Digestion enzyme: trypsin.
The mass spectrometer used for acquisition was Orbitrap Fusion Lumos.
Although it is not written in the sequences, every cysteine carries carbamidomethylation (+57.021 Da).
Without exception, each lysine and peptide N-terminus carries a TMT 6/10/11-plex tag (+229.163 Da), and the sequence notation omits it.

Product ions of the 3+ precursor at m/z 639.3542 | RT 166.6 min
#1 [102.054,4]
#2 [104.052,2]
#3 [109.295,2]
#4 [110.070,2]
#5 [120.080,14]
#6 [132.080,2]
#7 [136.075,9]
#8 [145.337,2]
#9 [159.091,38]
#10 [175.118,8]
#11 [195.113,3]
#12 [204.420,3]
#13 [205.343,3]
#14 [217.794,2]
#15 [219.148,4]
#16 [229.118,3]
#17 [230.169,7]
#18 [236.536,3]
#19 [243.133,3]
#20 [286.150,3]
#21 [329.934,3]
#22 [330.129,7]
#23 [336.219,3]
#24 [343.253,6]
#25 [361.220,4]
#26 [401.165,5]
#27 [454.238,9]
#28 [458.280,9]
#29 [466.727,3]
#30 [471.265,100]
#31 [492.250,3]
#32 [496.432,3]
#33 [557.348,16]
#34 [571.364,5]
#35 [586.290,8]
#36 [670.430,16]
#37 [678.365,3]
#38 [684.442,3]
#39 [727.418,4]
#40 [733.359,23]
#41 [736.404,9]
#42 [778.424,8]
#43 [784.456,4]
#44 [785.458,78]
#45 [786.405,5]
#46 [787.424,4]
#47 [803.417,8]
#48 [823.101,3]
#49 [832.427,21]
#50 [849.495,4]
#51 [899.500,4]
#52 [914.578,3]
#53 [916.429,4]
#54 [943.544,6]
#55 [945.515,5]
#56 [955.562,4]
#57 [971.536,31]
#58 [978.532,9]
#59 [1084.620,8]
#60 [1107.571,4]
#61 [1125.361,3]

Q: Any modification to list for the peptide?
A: None to report.

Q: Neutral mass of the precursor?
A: 1915.041 Da, found by subtracting 1.00728 from the m/z and multiplying the difference by 3.

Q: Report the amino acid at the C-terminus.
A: Arginine, i.e. R.

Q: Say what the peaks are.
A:
175.118: y1+ +R
471.265: y4+ +PAQ
586.290: y5+ +D
733.359: y6+ +F
832.427: y7+ +V
945.515: y8+ +L
343.253: b1+ +I
458.280: b2+ +D
557.348: b3+ +V
670.430: b4+ +I
785.458: b5+ +D
971.536: b6+ +W
1084.620: b7+ +L
286.150: y2-NH3+
454.238: y4-NH3+
943.544: a6+
229.118: ID internal
120.080: imm F
159.091: imm W
230.169: cleaved tag

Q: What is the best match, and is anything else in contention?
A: IDVIDWLVFDPAQR [99%]

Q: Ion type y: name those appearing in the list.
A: y1, y4, y5, y6, y7 and y8.

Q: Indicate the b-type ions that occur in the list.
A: b1, b2, b3, b4, b5, b6 and b7.